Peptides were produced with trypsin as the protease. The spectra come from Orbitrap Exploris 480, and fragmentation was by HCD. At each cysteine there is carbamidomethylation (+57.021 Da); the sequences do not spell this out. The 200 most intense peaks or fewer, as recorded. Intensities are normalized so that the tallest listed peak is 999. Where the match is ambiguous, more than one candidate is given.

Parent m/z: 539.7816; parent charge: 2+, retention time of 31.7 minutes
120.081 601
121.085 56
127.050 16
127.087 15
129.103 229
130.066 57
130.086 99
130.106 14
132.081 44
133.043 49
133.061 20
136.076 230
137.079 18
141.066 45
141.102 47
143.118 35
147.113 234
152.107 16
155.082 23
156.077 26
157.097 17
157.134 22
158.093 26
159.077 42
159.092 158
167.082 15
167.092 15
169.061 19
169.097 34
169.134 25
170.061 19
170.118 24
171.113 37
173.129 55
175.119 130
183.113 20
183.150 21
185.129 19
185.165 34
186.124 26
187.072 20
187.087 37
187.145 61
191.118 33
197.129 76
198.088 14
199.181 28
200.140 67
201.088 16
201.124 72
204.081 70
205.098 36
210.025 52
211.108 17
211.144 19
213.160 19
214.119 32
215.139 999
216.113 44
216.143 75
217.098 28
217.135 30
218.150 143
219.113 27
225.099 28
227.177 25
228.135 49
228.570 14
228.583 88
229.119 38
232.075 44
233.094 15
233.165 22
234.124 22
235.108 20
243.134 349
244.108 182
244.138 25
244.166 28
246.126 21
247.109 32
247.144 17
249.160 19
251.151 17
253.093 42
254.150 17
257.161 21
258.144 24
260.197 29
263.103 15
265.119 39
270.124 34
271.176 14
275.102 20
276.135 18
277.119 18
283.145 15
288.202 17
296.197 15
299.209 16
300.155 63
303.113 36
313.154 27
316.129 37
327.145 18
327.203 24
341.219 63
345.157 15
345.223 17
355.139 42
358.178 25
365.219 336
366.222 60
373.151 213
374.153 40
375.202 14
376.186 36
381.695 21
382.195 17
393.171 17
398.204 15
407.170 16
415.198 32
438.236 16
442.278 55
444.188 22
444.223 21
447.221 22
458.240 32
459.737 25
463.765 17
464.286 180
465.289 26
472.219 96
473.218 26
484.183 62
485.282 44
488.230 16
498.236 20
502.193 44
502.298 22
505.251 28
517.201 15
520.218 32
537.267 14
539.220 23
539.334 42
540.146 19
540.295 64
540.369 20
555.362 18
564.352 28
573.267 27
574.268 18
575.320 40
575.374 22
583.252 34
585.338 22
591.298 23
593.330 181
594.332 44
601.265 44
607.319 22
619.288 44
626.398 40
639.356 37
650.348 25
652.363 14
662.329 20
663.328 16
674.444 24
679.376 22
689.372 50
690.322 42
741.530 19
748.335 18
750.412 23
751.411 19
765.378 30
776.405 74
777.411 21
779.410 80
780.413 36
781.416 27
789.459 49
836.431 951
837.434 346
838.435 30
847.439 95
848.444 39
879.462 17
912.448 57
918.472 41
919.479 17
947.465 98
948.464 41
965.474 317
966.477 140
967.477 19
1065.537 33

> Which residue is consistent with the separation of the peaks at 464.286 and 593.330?
A residue mass of 129.043, that of glutamate (E), matches the observed gap of 129.044.

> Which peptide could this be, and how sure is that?
LEGWEVFAK - 0.99

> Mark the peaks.
mz,ion
120.081,imm(F)
121.085,imm(F) isotope
129.103,y1-H2O
130.086,y1-NH3
130.106,y1-H2O isotope
147.113,y1
159.077,int. EG-CO
159.092,imm(W)
169.061,int. EG-H2O
187.072,int. EG
191.118,int. FA-CO
200.140,y2-H2O
201.124,y2-NH3
211.108,int. EV-H2O
215.139,a2
216.113,int. GW-CO
216.143,a2 isotope
218.150,y2
219.113,int. FA
229.119,int. EV
243.134,b2
244.108,int. GW
244.138,b2 isotope
247.144,int. VF
300.155,b3
316.129,int. WE
355.139,int. EGW-H2O
358.178,int. EVF-H2O
365.219,y3
366.222,y3 isotope
373.151,int. EGW
374.153,int. EGW isotope
376.186,int. EVF
381.695,y6-NH3 2+
382.195,y6-NH3 2+ isotope
415.198,int. WEV
447.221,int. EVFA
464.286,y4
465.289,y4 isotope
472.219,int. GWEV
473.218,int. GWEV isotope
502.193,int. EGWE
575.320,y5-H2O
593.330,y5
594.332,y5 isotope
779.410,y6
780.413,y6 isotope
781.416,y6 2nd isotope
836.431,y7
837.434,y7 isotope
838.435,y7 2nd isotope
947.465,y8-H2O
948.464,y8-H2O isotope
965.474,y8
966.477,y8 isotope
967.477,y8 2nd isotope

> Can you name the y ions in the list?
y1, y2, y3, y4, y5, y6, y7 and y8.

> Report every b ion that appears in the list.
b2 and b3.